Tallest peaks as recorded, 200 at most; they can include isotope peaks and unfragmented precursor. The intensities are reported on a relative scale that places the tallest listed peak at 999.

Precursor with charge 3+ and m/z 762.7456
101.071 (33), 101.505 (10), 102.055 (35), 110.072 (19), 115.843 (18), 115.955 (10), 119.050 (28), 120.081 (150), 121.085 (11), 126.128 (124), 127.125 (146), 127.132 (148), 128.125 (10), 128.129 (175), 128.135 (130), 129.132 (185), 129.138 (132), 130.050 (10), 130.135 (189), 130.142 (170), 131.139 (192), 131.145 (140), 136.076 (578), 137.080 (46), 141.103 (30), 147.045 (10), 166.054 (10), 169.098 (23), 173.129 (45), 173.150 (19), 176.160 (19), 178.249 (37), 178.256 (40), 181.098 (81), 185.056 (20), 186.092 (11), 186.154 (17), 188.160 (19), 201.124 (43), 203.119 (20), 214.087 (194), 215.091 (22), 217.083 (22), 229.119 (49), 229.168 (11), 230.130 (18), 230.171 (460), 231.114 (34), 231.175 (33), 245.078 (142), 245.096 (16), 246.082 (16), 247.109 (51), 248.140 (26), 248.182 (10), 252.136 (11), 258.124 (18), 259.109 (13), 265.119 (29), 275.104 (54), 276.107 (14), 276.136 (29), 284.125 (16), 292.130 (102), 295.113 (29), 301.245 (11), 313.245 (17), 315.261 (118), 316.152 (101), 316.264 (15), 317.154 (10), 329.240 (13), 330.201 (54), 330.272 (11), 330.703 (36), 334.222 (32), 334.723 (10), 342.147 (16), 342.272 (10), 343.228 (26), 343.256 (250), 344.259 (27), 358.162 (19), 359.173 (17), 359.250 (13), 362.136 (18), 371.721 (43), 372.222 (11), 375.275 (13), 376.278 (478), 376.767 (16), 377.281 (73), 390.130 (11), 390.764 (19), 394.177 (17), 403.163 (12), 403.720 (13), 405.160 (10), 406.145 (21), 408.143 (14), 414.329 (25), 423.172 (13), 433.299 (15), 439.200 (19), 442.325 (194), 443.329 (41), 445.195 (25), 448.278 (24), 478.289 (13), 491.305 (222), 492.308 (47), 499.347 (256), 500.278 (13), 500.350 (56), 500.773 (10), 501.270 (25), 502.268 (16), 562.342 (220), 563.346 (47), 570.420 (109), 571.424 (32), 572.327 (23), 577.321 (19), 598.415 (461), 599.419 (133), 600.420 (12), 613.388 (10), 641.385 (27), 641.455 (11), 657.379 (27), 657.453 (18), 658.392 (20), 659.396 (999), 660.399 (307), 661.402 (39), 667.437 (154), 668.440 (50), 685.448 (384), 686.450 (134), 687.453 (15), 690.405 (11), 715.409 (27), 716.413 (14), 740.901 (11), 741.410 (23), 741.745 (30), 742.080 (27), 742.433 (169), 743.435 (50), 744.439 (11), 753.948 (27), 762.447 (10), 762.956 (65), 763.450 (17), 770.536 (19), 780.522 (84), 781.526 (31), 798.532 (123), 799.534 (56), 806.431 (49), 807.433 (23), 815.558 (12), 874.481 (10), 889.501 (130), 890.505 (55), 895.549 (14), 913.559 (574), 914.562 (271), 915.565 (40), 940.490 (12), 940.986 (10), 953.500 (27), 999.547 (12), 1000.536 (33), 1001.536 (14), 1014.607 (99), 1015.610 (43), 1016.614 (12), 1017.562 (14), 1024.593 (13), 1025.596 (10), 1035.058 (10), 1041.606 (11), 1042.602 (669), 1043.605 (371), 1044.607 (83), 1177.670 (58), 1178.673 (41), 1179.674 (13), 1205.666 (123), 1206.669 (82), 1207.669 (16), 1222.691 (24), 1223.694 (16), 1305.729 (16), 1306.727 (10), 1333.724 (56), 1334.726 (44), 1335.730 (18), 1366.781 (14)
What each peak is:
| m/z | ion |
|---|---|
| 659.396 | y4+ |
| 1042.602 | b8+ |
| 136.076 | imm Y |
| 913.559 | b7+ |
| 376.278 | y1+ |
| 598.415 | b4+ |
| 230.171 | tag ion |
| 685.448 | b5+ |
| 1043.605 | b8+ isotope |
| 660.399 | y4+ isotope |
| 914.562 | b7+ isotope |
| 499.347 | b3+ |
| 343.256 | b1+ |
| 491.305 | y2+ |
| 562.342 | y3+ |
| 442.325 | b2+ |
| 131.139 | reporter ion |
| 130.135 | reporter ion |
| 129.132 | reporter ion |
| 128.129 | reporter ion |
| 130.142 | reporter ion |
| 742.433 | y5-CH4SO+ |
| 667.437 | b5-H2O+ |
| 120.081 | imm F |
| 127.132 | reporter ion |
| 127.125 | reporter ion |
| 245.078 | int(DE) |
| 131.145 | reporter ion |
| 686.450 | b5+ isotope |
| 599.419 | b4+ isotope |
| 129.138 | reporter ion |
| 128.135 | reporter ion |
| 889.501 | y6-CH4SO+ |
| 126.128 | reporter ion |
| 1205.666 | b9+ |
| 798.532 | b6+ |
| 315.261 | a1+ |
| 570.420 | a4+ |
| 292.130 | int(YQ) |
| 316.152 | int(SLD) |
| 1014.607 | a8+ |
| 780.522 | b6-H2O+ |
| 1044.607 | b8+ 2nd isotope |
| 1206.669 | b9+ isotope |
| 377.281 | y1+ isotope |
| 1177.670 | a9+ |
| 1333.724 | b10+ |
| 500.350 | b3+ isotope |
| 799.534 | b6+ isotope |
| 890.505 | y6-CH4SO+ isotope |
| 330.201 | y4++ |
| 668.440 | b5-H2O+ isotope |
| 743.435 | y5-CH4SO+ isotope |
| 806.431 | y5+ |
| 229.119 | int(LD) |
| 492.308 | y2+ isotope |
| 563.346 | y3+ isotope |
| 137.080 | imm Y isotope |
| 173.129 | int(SL-CO) |
| 1334.726 | b10+ isotope |
| 201.124 | int(SL) |
| 371.721 | y5-CH4SO++ |
| 1015.610 | a8+ isotope |
| 1178.673 | a9+ isotope |
| 443.329 | b2+ isotope |
| 915.565 | b7+ 2nd isotope |
| 661.402 | y4+ 2nd isotope |
| 330.703 | y4++ isotope |
| 102.055 | imm E |
| 101.071 | imm Q |
| 231.175 | tag ion isotope |
| 571.424 | a4+ isotope |
| 781.526 | b6-H2O+ isotope |
| 141.103 | int(PA-CO) |
| 741.745 | p-CH4SO+++ isotope |
| 295.113 | int(FM(+15.99)) |
| 276.136 | int(QF) |
| 641.385 | y4-H2O+ |
| 742.080 | p-CH4SO+++ 2nd isotope |
| 344.259 | b1+ isotope |
| 953.500 | y6+ |
| 248.140 | int(QF-CO) |
| 445.195 | int(SLDE) |
| 414.329 | a2+ |
| 741.410 | p-CH4SO+++ |
| 169.098 | int(PA) |
| 807.433 | y5+ isotope |
| 217.083 | int(DE-CO) |
| 439.200 | int(YQF) |
| 358.162 | int(LDE) |
| 770.536 | a6+ |
| 657.453 | a5+ |
| 1335.730 | b10+ 2nd isotope |
| 246.082 | int(DE) isotope |
| 1207.669 | b9+ 2nd isotope |
| 1305.729 | a10+ |
| 284.125 | int(PAD) |
| 245.096 | int(M(+15.99)P) |
| 316.264 | a1+ isotope |
| 687.453 | b5+ 2nd isotope |
| 895.549 | b7-H2O+ |
| 408.143 | int(DEY) |
| 1017.562 | y7-CH4SO+ |
| 423.172 | int(QFM(+15.99)) |
| 1179.674 | a9+ 2nd isotope |
| 403.720 | y5++ |
| 1024.593 | b8-H2O+ |
| 359.250 | y1-NH3+ |
| 600.420 | b4+ 2nd isotope |
| 1016.614 | a8+ 2nd isotope |
| 121.085 | imm F isotope |
| 372.222 | y5-CH4SO++ isotope |
| 390.130 | int(DEY-H2O) |
| 744.439 | y5-CH4SO+ 2nd isotope |
| 317.154 | int(SLD) isotope |
| 128.125 | reporter ion |
| 1025.596 | b8-H2O+ isotope |
| 1306.727 | a10+ isotope |
Putative peptide: (+229.16)-IVGVSLDEYQFM(+15.99)PADK(+229.16)
Estimated probability: 0.99
Modified residues: a TMT 6/10/11-plex tag on the N-terminus, oxidation on M12 and a TMT 6/10/11-plex tag on K16
Theoretical neutral mass: 2285.2019 Da
Share of listed intensity explained: 88%
Backbone bonds with an ion: 15 of 15
Organism: Desulfitobacterium hafniense
Observed mass: 2285.215 Da

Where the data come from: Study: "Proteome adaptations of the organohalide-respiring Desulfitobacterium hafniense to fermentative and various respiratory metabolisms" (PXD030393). The biological source of the sample is Desulfitobacterium hafniense DCB-2. Conditions of this sample: strain: DCB-2; material: cells; extract: OFF-Gel peptide fraction; fraction: 02. Digestion: trypsin. Instrument and fragmentation method: Orbitrap Fusion Lumos, HCD.